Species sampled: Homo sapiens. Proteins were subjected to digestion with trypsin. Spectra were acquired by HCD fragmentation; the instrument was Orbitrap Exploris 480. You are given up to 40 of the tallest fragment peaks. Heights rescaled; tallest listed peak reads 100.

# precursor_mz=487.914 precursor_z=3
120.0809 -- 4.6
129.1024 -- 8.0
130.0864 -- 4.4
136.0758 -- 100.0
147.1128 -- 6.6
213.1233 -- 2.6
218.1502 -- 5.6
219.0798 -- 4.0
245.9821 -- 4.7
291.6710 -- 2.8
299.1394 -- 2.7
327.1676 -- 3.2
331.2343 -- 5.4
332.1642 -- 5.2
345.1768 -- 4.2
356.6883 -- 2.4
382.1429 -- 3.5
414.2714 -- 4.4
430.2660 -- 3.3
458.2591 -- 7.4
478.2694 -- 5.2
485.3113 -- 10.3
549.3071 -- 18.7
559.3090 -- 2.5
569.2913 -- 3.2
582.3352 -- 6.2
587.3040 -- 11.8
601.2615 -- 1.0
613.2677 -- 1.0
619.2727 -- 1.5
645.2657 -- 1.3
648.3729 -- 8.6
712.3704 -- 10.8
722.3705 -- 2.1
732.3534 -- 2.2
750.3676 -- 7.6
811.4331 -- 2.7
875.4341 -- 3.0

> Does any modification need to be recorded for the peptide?
Yes - oxidation on M9.

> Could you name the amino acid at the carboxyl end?
Lysine (K).

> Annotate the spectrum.
136.0758 is Imm-Y, 549.3071 is y5, 587.3040 is b5, 712.3704 is y6, 485.3113 is y5-CH4SO, 648.3729 is y6-CH4SO, 129.1024 is y1-H2O, 750.3676 is b6, 458.2591 is b4, 147.1128 is y1, 218.1502 is y2, 331.2343 is y3, 332.1642 is internal AM[Oxidation]L, 478.2694 is y4, 414.2714 is y4-CH4SO, 130.0864 is y1-NH3, 345.1768 is b3, 219.0798 is internal AM[Oxidation], 382.1429 is internal YAM[Oxidation], 430.2660 is a4, 569.2913 is b5-H2O, 327.1676 is b3-H2O, 875.4341 is y7, 811.4331 is y7-CH4SO, 559.3090 is a5, 356.6883 is y6++, 732.3534 is b6-H2O, 722.3705 is a6

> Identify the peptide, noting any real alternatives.
KSEIEYYAM[Oxidation]LAK [0.99]

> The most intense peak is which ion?
The ion observed at m/z 136.0758 is Imm-Y. It represents the immonium ion of tyrosine.

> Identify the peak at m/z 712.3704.
m/z 712.3704 is identified as y6, representing the last 6 residues (YAMLAK), charge 1+.